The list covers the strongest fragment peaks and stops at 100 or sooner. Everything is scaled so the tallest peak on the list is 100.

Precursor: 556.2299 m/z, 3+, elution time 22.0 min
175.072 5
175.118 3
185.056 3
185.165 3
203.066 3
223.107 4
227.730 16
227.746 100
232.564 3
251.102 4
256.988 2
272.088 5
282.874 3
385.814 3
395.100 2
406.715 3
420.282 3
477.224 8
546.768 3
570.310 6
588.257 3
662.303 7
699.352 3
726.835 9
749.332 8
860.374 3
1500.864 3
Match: DSSYSYSQSGQGMNR
Est. probability: 0.90
Next best: n/a
Modified residues: none
Molecular formula: C66H99N21O28S
Calculated mass: 1665.6689 Da
Bond coverage: 5 of 14
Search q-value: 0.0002
Annotated peaks: 175.072 [a2]; 175.118 [y1]; 185.056 [b2-H2O]; 203.066 [b2]; 272.088 [b3-H2O]; 477.224 [y4]; 588.257 [y5-NH3]; 662.303 [y6]; 749.332 [y7]; 860.374 [y8-NH3]

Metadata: Enzyme: trypsin. The experiment used HCD for fragmentation.